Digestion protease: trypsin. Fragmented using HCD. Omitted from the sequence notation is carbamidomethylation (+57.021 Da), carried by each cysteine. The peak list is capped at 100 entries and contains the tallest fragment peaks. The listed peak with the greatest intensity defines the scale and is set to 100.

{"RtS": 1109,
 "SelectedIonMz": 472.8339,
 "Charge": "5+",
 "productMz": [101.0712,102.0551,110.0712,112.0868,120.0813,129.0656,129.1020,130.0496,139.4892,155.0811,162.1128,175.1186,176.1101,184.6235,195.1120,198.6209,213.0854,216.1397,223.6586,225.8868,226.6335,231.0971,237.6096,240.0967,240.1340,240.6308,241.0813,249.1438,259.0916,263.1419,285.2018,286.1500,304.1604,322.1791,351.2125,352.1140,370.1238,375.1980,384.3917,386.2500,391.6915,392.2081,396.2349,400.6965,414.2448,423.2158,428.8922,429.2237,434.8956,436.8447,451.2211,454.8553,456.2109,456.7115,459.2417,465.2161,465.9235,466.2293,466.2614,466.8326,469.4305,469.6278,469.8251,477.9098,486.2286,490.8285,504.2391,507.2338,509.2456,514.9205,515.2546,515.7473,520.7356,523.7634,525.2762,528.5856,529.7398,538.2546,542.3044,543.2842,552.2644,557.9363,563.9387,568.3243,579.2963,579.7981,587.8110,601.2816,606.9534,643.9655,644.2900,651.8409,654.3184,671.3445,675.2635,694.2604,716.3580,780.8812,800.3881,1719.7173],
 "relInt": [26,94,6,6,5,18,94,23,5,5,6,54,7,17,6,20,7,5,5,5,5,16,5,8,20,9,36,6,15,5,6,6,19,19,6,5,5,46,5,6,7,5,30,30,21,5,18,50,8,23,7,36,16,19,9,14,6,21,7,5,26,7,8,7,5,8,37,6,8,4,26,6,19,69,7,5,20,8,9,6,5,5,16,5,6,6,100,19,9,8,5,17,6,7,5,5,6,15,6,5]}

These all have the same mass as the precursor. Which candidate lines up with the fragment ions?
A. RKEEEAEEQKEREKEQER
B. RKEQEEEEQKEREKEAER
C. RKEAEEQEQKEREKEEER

B = RKEQEEEEQKEREKEAER. Series b and y, matched ions: 7 for A, 23 for B and 4 for C.

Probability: 99%
Fragment assignments:
y1	175.1186
y2	304.1604
y3	375.1980
y4	504.2391
y7++	459.2417
y8++	523.7634
y9++	587.8110
y9+++	392.2081
y10++	651.8409
y10+++	434.8956
y11++	716.3580
y11+++	477.9098
y12++	780.8812
y13+++	563.9387
y14+++	606.9534
b2	285.2018
b3	414.2448
b4	542.3044
b5	671.3445
b6	800.3881
b6++	400.6965
b7++	465.2161
b8++	529.7398
y2-H2O	286.1500
y4-H2O	486.2286
y8-NH3++	515.2546
y9-NH3++	579.2963
b3-H2O	396.2349
b3-H2O++	198.6209
b4-NH3	525.2762
b4-NH3++	263.1419
b5-NH3	654.3184
b6-H2O++	391.6915
b7-H2O++	456.2109
b8-H2O++	520.7356
a3	386.2500
parent-NH3^5	469.4305
internal-EE-CO	231.0971
internal-EE-H2O	241.0813
internal-EE	259.0916
internal-KERE	543.2842
imm Q	101.0712
imm E	102.0551
imm R-NH3	112.0868
parent-NH3^5 isotope	469.6278
parent-NH3^5 2nd isotope	469.8251
y9-NH3++ isotope	579.7981